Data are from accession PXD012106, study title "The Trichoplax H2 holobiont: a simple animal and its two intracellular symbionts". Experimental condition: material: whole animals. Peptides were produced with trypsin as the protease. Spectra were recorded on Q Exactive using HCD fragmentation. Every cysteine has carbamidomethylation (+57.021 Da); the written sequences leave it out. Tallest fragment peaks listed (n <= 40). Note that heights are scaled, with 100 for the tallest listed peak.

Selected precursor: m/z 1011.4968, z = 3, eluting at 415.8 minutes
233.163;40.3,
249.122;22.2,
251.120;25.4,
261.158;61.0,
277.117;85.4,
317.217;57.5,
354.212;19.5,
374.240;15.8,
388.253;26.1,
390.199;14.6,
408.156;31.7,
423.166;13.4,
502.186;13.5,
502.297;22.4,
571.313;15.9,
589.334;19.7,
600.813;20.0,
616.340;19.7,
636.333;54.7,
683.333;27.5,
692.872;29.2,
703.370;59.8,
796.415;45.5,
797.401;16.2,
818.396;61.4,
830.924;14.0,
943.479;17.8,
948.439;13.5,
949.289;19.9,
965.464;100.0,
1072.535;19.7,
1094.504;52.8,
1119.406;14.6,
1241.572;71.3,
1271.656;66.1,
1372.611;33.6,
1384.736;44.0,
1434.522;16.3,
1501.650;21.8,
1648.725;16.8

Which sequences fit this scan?
FLITNPQKEEAIFEMFEFDSNNALGK
Confidence: near certain, 99%

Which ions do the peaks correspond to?
317.217 is y3, 388.253 is y4, 502.297 is y5, 616.340 is y6, 703.370 is y7, 818.396 is y8, 965.464 is y9, 1094.504 is y10, 1241.572 is y11, 1372.611 is y12, 1501.650 is y13, 1648.725 is y14, 261.158 is b2, 374.240 is b3, 589.334 is b5, 600.813 is b10^2+, 1271.656 is b11, 636.333 is b11^2+, 1384.736 is b12, 692.872 is b12^2+, 830.924 is b14^2+, 948.439 is y9-NH3, 233.163 is a2, 249.122 is internal FE-CO, 277.117 is internal FE, 354.212 is internal PQK, 390.199 is internal IFE, 408.156 is internal FEM, 683.333 is internal PQKEEA

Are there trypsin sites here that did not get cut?
1 missed, following K8.